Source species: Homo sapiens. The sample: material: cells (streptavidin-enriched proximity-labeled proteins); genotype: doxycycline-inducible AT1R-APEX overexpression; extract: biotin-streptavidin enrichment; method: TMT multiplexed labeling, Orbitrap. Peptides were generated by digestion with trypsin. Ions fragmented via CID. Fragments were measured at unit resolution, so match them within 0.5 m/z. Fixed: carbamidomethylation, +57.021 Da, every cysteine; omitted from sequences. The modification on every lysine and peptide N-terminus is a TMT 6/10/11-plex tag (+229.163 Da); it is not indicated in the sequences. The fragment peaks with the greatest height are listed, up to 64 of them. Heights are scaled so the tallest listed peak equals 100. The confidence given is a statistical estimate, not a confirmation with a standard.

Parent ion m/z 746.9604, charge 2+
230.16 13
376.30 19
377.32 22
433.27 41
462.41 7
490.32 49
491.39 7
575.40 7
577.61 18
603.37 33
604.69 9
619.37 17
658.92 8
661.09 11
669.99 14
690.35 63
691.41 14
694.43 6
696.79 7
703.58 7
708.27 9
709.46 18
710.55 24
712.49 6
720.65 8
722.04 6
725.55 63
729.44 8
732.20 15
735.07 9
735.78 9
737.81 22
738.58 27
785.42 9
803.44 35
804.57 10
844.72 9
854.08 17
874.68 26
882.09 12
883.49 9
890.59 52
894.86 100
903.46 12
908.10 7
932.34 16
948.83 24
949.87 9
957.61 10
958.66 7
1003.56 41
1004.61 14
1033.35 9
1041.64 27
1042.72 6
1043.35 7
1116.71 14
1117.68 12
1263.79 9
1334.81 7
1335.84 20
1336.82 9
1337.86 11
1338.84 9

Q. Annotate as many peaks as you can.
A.
376.30 y1
377.32 b1
462.41 a2
490.32 y2 or b2
575.40 a3
603.37 b3
619.37 y3
690.35 y4
691.41 y4+i
737.81 prec-H2O^2
785.42 y5-H2O or b5-H2O
803.44 y5
804.57 y5+i
874.68 b6
890.59 y6
1003.56 y7
1004.61 y7+i
1116.71 y8

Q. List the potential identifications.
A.
- FLLSLAENK, 99%

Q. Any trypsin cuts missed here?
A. Missed sites: 0.

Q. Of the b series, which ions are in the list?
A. b1, b3 and b6.

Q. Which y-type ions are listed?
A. y1, y3, y4, y5, y6, y7 and y8.